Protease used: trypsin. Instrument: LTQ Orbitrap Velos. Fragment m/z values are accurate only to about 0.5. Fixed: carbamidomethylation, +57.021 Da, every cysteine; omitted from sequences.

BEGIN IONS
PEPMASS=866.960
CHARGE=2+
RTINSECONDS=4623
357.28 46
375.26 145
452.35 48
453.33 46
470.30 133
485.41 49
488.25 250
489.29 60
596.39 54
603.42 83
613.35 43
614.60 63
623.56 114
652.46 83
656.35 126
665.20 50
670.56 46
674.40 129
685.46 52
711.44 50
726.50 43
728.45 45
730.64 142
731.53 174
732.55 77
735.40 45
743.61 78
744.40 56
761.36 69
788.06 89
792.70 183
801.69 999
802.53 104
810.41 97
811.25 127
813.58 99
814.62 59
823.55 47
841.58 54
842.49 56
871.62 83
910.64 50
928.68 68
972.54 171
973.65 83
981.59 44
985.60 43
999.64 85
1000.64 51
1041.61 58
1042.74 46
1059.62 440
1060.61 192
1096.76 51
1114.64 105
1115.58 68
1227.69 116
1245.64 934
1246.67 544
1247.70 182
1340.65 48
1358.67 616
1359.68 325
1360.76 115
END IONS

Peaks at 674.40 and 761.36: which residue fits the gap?
The gap comes to 86.96. The residue that fits is serine (S), residue mass 87.03.

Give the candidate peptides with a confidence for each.
SADTLWSIQKDLKDL 99%

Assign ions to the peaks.
y3 or b4: 375.26
b5-H2O or y4-H2O: 470.30
b5 or y4: 488.25
y5: 603.42
y10²⁺ or b11²⁺: 623.56
b6-H2O: 656.35
b6: 674.40
y12²⁺: 730.64
y6: 731.53
y6+i: 732.55
b7: 761.36
y13²⁺: 788.06
b14²⁺: 801.69
y14²⁺: 823.55
y7-H2O: 841.58
y7-NH3: 842.49
y8: 972.54
y8+i: 973.65
b9-NH3: 985.60
y9-H2O: 1041.61
y9: 1059.62
y9+i: 1060.61
b11-H2O or y10-H2O: 1227.69
y10 or b11: 1245.64
y11 or b12: 1358.67